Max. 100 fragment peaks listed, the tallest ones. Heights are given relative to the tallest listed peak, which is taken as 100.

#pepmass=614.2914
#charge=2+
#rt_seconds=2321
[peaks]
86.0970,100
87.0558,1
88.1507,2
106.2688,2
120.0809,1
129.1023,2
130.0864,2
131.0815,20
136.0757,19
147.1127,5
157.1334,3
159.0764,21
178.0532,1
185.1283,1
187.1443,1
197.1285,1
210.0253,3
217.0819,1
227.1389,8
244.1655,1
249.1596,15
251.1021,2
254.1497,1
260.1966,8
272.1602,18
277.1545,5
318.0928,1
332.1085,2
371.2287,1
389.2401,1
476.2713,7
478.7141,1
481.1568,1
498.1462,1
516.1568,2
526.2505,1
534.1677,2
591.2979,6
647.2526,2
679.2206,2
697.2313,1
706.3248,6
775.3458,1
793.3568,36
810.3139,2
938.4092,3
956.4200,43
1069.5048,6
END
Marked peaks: {"y1": 147.1127, "y2": 260.1966, "y3": 389.2401, "y4": 476.2713, "y5": 591.2979, "y6": 706.3248, "y7": 793.3568, "y8": 956.4200, "y8++": 478.7141, "y9": 1069.5048, "b2": 159.0764, "b3": 272.1602, "y1-H2O": 129.1023, "y1-NH3": 130.0864, "y3-H2O": 371.2287, "y7-H2O": 775.3458, "y8-H2O": 938.4092, "y9-H2O++": 526.2505, "b3-H2O": 254.1497, "a2": 131.0815, "a3": 244.1655, "internal AI-CO": 157.1334, "internal AI": 185.1283, "internal SE": 217.0819, "internal IY-CO": 249.1596, "internal YS": 251.1021, "internal IY": 277.1545, "internal SDD": 318.0928, "internal DSE": 332.1085, "internal YSDD": 481.1568, "immonium L/I": 86.0970, "immonium Y": 136.0757}
Putative IDs:
  SAIYSDDSELK (confidence 99%)
Modified residues: none
Monoisotopic mass: 1226.5667 Da
Mass error: +1.3 ppm
Explained intensity: 91%
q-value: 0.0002
From protein: Neurexin-4 (PLOB_00044579, A0ABN8PK57)
Position in protein: 38-48
Taxon: Porites lobata

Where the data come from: The sample was prepared from Porites lobata. For digestion, trypsin was used. Fragment spectra were generated by HCD and measured on Q Exactive.